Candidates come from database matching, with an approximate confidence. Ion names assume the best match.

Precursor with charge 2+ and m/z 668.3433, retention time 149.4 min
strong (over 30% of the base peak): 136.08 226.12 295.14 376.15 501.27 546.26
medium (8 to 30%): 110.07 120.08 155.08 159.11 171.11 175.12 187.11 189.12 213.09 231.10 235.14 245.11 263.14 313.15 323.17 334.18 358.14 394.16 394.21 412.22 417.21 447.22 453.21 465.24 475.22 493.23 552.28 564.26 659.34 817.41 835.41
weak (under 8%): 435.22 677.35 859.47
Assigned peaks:
- 136.08: immonium Y
- 155.08: int PG
- 159.11: int SV-CO
- 171.11: y2-H2O
- 187.11: int SV
- 189.12: y2
- 213.09: b2-H2O
- 226.12: int PGA
- 231.10: b2
- 235.14: int YV-CO
- 263.14: int YV
- 313.15: int GTPG
- 334.18: int YVA
- 376.15: b3-H2O
- 394.16: b3
- 412.22: int PGASV
- 465.24: a4
- 475.22: b4-H2O
- 493.23: b4
- 501.27: y6
- 546.26: b5-H2O
- 564.26: b5
- 659.34: y8
- 677.35: b6
- 817.41: b8-H2O
- 835.41: b8
Shortlist:
1. ETYVALGTPGASVA (99%)
Chemical formula: C59H94N14O21
Mass error: +0.2 ppm
Matched intensity: 75%
Backbone bonds with an ion: 7 of 13
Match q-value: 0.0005
Protein match: Phycocyanin subunit beta (NIES30_02960, A0A1U7JBE0)

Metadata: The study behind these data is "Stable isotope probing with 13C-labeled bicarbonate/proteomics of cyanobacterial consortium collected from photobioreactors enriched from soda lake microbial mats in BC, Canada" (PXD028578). The sample material stems from Phormidium sp. OSCR. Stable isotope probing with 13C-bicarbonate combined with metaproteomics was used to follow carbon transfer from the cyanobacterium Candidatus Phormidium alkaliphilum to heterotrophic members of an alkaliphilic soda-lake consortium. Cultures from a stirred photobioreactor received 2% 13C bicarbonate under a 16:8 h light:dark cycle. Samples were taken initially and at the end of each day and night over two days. Sample details: material: cell pellet; treatment: 13C-bicarbonate (2% 13C); setting: stirred photobioreactor, 16:8 h light:dark. Digest: trypsin. The fragmentation method was HCD, and the measurements were made on Q Exactive.